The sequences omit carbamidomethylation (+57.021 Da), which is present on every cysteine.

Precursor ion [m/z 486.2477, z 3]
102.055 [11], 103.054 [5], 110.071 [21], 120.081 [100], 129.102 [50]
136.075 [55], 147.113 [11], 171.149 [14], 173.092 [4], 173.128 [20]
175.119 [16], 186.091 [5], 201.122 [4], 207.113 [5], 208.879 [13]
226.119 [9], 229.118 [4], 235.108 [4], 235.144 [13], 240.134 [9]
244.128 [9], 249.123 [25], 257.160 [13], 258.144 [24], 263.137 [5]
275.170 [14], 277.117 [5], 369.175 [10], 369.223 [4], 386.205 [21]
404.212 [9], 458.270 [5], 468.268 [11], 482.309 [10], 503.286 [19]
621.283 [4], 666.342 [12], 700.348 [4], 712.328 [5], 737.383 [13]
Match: FEDKTVAYVEQK
Est. probability: 99%
Also possible: nothing close
PTMs: none | Molecular formula: C66H101N15O22 | Error: -2.3 ppm | Bond coverage: 8 of 11 | Source protein: Protein disulfide-isomerase (PDIA3, A0ABI8ACP4) | Taxon: Felis catus | Observed mass: 1455.721 Da | Residues the ladder does not order: F1-E2, D3-T5
Assignments:
102.055 [11] imm(E), 103.054 [5] ?, 110.071 [21] ?, 120.081 [100] imm(F), 129.102 [50] y(1)-H2O
136.075 [55] imm(Y), 147.113 [11] y(1), 171.149 [14] ?, 173.092 [4] ?, 173.128 [20] internal-TV-CO
175.119 [16] ?, 186.091 [5] ?, 201.122 [4] internal-TV, 207.113 [5] internal-AY-CO, 208.879 [13] ?
226.119 [9] ?, 229.118 [4] internal-VE, 235.108 [4] internal-AY, 235.144 [13] internal-YV-CO, 240.134 [9] ?
244.128 [9] internal-DK, 249.123 [25] a(2), 257.160 [13] y(2)-H2O, 258.144 [24] y(2)-NH3, 263.137 [5] internal-YV
275.170 [14] y(2), 277.117 [5] b(2), 369.175 [10] ?, 369.223 [4] ?, 386.205 [21] y(3)-H2O
404.212 [9] y(3), 458.270 [5] ?, 468.268 [11] ?, 482.309 [10] ?, 503.286 [19] y(4)
621.283 [4] b(5), 666.342 [12] y(5), 700.348 [4] ?, 712.328 [5] ?, 737.383 [13] y(6)

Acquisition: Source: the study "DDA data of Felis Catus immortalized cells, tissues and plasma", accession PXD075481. The sample was sourced from Felis catus. Experimental condition: material: brain tissue; health: healthy. Protein digestion was performed with trypsin. MS/MS on Q Exactive HF, fragmentation by HCD.